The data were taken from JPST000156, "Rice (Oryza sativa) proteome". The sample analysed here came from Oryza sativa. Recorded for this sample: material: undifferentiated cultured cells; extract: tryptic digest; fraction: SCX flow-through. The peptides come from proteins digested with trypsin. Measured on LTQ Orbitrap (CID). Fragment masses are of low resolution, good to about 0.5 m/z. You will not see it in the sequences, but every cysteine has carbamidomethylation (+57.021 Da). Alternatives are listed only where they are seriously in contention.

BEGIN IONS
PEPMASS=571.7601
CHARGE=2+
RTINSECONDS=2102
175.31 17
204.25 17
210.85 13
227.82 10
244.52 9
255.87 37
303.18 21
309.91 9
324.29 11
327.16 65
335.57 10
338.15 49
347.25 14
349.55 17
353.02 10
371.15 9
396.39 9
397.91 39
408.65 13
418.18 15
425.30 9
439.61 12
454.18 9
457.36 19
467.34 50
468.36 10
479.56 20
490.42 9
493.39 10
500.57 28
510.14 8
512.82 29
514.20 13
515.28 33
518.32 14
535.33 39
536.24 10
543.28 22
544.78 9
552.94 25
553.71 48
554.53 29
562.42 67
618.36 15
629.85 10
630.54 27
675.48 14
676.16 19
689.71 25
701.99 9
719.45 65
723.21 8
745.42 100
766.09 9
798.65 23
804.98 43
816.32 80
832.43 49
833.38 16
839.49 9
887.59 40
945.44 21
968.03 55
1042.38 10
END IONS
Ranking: {"[+42.0106]-AAAAADYEYR": "high, 99%"}
Molecular formula: C50H71N13O18
Theoretical neutral mass: 1141.5040 Da
Precursor error: +1.4 ppm
Matched intensity: 37%
Bond coverage: 7 of 9
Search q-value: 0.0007
Observed mass: 1141.506 Da
Order taken from the database: D6-Y7
What each peak is: 175.31 (y1+) | 338.15 (y2+) | 467.34 (y3+) | 745.42 (y5+) | 816.32 (y6+) | 408.65 (y6++) | 887.59 (y7+) | 515.28 (y9++) | 255.87 (b3+) | 327.16 (b4+) | 676.16 (b7+) | 562.42 (parent-H2O++) | 468.36 (y3+ M+1)